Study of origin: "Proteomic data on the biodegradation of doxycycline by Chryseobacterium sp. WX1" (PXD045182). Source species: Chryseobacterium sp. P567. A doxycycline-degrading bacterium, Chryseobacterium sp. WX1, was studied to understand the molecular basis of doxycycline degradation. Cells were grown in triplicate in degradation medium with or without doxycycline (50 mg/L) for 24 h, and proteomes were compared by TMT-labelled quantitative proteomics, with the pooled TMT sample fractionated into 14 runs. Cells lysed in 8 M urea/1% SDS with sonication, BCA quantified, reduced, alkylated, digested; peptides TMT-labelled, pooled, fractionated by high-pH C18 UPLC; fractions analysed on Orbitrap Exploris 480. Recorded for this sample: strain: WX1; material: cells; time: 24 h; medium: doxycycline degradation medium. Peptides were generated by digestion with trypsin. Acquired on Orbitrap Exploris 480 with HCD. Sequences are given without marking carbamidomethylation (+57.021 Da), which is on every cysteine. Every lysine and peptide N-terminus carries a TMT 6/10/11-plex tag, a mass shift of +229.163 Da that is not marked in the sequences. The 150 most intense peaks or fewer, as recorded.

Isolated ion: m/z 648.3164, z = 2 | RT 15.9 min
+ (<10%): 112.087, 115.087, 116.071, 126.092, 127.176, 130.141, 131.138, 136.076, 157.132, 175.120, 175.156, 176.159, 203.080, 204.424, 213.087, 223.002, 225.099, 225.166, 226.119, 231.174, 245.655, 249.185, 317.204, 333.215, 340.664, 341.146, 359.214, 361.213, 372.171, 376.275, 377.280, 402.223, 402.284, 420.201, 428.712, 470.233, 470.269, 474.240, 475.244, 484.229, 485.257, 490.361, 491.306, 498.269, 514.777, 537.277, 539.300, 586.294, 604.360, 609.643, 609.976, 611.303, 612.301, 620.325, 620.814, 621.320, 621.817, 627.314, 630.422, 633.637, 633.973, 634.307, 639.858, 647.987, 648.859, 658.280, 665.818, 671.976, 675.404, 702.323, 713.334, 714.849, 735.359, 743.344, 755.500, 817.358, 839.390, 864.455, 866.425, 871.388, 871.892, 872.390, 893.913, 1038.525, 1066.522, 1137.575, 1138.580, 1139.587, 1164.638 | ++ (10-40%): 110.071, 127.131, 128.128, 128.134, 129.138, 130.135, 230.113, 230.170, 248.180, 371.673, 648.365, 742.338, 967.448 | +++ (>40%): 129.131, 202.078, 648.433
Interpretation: MHEDPQVPN (98%)
Chemical formula: C52[13C]4H87N14[15N]O18S
Precursor mass error: +0.3 ppm
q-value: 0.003
Specificity: one end was not made by the enzyme
Order not fixed by the main ion series: P8-N9
Fragment ions:
H immonium: 110.07
reporter: 127.13
reporter: 128.13
reporter: 128.13
reporter: 129.13
reporter: 129.14
reporter: 130.14
reporter: 130.14
reporter: 131.14
y2-17: 213.09
y2: 230.11
cleaved tag: 230.17
cleaved tag 13C: 231.17
a1: 333.22
int. DPQ: 341.15
b1: 361.21
b4^2: 371.67
b5^2: 420.20
a2: 470.27
b6^2: 484.23
b2: 498.27
b3: 627.31
b4: 742.34
b4 13C: 743.34
b5: 839.39
b6: 967.45
a7: 1038.53
b7: 1066.52